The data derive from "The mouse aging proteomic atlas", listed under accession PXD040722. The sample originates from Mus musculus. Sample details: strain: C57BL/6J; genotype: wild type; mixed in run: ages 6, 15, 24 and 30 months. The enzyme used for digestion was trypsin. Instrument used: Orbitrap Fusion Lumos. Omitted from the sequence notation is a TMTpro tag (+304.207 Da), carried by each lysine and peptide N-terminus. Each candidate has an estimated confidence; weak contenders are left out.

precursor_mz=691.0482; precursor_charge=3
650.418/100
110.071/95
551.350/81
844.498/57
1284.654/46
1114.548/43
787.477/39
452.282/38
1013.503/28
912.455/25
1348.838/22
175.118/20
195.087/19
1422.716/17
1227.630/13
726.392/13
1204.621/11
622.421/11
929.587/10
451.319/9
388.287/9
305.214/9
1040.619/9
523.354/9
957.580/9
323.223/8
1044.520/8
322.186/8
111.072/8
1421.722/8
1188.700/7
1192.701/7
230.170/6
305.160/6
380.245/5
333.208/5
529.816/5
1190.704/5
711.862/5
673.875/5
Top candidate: FVVHGLTTGEQYIFR (99%)
PTMs: only the fixed ones
Monoisotopic mass: 2070.1223 Da
Explained intensity: 84%
Backbone bonds with an ion: 11 of 14
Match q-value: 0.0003
Protein: Myomesin 2 (Myom2, Q14BI5)
Protein positions: 669-683
Protein's organism: Mus musculus
Observed mass: 2070.123 Da
Matched peaks: 650.418 is b3, 110.071 is Imm-H, 551.350 is b2, 844.498 is b5, 1284.654 is y11, 1114.548 is y9, 787.477 is b4, 452.282 is b1, 1013.503 is y8, 912.455 is y7, 175.118 is y1, 195.087 is int HG, 1227.630 is y10, 726.392 is y5, 622.421 is a3, 929.587 is a6, 305.214 is tag ion, 1040.619 is b7-H2O, 523.354 is a2, 957.580 is b6, 322.186 is y2, 1421.722 is y12, 305.160 is y2-NH3, 529.816 is b7²⁺